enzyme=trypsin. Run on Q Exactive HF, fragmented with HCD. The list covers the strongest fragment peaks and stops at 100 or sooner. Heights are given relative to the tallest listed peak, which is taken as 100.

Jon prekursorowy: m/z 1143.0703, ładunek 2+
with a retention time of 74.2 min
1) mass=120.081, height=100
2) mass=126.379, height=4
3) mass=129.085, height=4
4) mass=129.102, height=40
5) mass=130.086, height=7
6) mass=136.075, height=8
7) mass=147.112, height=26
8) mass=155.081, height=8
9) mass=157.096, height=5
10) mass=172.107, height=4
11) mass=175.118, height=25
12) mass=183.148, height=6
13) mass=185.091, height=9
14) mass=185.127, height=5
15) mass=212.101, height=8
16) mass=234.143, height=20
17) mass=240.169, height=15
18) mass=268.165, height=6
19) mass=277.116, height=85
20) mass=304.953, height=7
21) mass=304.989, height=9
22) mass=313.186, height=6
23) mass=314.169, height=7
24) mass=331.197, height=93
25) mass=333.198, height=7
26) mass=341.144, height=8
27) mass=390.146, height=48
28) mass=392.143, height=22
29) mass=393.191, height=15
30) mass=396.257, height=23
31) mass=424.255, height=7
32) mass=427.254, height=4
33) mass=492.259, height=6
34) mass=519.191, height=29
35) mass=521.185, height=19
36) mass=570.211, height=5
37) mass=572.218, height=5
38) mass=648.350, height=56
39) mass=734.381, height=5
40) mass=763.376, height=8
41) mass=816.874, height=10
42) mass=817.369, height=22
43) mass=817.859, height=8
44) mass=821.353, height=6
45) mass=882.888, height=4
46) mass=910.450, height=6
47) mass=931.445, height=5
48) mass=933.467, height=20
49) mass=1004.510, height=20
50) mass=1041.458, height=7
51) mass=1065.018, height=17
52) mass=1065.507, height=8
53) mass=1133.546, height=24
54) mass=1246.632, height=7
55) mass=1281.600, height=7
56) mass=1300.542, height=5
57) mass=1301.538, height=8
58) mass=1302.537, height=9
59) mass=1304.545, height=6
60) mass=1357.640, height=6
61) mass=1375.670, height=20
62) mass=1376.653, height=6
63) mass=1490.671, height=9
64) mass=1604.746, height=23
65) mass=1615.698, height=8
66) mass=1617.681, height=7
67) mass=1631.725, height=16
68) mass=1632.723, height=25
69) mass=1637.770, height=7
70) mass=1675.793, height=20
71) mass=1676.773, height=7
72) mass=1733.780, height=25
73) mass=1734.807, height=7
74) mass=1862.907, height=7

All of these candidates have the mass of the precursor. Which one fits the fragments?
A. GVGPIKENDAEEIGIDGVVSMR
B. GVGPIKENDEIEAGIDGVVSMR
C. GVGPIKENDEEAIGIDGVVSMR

Option B, GVGPIKENDEIEAGIDGVVSMR.

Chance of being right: 99%
Peaks accounted for:
- a2, 129.102
- b2, 157.096
- y1, 175.118
- int(GPI), 268.165
- int(IEA), 314.169
- y3, 393.191
- a5, 396.257
- b5, 424.255
- y4, 492.259
- y6, 648.350
- y7, 763.376
- b9, 910.450
- y17^2+, 931.445
- y9, 933.467
- y10, 1004.510
- y20^2+, 1065.018
- y11, 1133.546
- y12, 1246.632
- b12, 1281.600
- y13-H2O, 1357.640
- y13, 1375.670
- y15, 1604.746
- b16, 1637.770
- b17-H2O, 1676.773
- y16, 1733.780